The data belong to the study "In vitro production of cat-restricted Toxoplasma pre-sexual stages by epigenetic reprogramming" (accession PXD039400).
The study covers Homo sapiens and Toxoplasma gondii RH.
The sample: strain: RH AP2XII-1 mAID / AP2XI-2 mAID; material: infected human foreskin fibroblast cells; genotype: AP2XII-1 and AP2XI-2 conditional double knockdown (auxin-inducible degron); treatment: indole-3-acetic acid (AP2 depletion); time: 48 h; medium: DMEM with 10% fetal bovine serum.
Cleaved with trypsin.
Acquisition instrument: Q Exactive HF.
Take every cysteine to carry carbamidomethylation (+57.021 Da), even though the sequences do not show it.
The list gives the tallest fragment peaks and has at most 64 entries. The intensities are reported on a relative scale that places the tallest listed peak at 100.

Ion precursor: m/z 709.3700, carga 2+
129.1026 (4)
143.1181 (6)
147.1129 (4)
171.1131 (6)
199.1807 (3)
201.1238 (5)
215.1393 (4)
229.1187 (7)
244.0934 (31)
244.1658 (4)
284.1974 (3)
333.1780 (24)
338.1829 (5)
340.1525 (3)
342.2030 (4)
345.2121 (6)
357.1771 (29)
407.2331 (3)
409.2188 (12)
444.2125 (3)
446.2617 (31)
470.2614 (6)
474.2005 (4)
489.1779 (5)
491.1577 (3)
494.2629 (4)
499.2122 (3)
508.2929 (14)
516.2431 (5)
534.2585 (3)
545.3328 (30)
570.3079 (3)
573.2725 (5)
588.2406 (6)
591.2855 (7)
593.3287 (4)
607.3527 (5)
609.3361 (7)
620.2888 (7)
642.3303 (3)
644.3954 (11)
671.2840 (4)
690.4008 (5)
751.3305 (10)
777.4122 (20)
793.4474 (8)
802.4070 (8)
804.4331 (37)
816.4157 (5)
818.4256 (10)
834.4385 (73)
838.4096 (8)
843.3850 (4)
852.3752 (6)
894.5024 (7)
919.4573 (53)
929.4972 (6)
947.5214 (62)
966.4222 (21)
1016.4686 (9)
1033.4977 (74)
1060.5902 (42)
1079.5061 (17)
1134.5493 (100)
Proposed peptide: GLLTNDCVVIGEK (90%)
PTMs: only the fixed ones
Calculated mass: 1416.7283 Da
Mass error: -2.0 ppm
Intensity explained: 45%
Bonds covered: 10 of 12
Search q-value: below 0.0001
Protein: Pyrophosphate--fructose 6-phosphate 1-phosphotransferase (BN1205_067980, B9Q857)
Observed mass: 1416.725 Da
Order taken from the database: G1-L2, G11-E12
Fragment assignments: 129.1026 [y1-H2O]; 143.1181 [a2]; 147.1129 [y1]; 171.1131 [b2]; 215.1393 [LT internal]; 284.1974 [b3]; 333.1780 [y3]; 444.2125 [LTND internal]; 446.2617 [y4]; 474.2005 [DCVV internal]; 489.1779 [NDCV internal]; 491.1577 [TNDC internal]; 545.3328 [y5]; 644.3954 [y6]; 804.4331 [y7]; 919.4573 [y8]; 1016.4686 [y9-NH3]; 1033.4977 [y9]; 1134.5493 [y10]